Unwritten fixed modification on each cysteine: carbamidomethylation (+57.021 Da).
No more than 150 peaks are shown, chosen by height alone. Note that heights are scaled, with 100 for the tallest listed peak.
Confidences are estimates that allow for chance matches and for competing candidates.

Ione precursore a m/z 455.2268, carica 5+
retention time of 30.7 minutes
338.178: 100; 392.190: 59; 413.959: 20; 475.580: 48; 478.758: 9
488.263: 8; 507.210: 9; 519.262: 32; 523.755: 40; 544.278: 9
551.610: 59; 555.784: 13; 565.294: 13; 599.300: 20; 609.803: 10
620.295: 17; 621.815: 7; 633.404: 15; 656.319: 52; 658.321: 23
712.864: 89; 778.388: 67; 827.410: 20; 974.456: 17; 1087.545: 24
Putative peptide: IYDIDPMLNSHRNHLDYR (fairly confident, 90%)
Chemical formula: C99H150N30O30S; Theoretical neutral mass: 2271.0855 Da; Explained intensity: 72%; Bonds covered: 8 of 17; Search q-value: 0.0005; Observed mass: 2271.098 Da
Annotated peaks:
mz,ion
338.178,y_2
392.190,b_3
475.580,y_11^3
507.210,YDID internal
519.262,y_12^3
551.610,y_13^3
555.784,y_8^2
599.300,y_9^2
620.295,b_5
656.319,y_10^2
712.864,y_11^2
778.388,y_12^2

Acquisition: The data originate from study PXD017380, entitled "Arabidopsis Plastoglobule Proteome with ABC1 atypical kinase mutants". The sample comes from Arabidopsis thaliana. Sample details: strain: Col-0; time: 2.5 weeks growth; medium: soil, 16 hour photoperiod. The protease here was trypsin. The mass spectrometer was Q Exactive.